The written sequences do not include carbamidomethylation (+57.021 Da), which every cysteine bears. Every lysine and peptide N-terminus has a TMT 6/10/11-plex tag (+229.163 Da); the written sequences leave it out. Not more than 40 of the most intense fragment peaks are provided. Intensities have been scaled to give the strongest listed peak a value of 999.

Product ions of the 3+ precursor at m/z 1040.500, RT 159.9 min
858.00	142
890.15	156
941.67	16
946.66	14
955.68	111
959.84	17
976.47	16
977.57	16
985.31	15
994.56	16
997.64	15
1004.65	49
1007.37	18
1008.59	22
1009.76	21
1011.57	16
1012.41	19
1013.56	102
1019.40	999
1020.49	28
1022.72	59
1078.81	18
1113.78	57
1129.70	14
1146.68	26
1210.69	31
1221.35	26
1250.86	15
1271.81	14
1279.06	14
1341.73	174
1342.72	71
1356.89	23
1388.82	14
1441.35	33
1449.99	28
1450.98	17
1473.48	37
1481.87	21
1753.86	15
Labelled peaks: 1341.73: y(12); 1753.86: y(16); 955.68: y(17)++; 1221.35: y(21)++; 890.15: b(13)++; 1473.48: b(24)++; 1342.72: y(12) iso1
Best candidate: NSM[+15.9949]TVVW[+31.9898]DRPTVDGGSEINGYFLER [speculative]
Precursor neutral mass: 3118.478 Da

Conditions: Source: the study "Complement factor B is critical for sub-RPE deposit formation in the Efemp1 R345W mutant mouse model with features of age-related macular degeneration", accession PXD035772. Sample from Mus musculus. Enzyme: trypsin. Data were collected with CID fragmentation on Orbitrap Fusion Lumos. Fragment masses are of low resolution, good to about 0.5 m/z.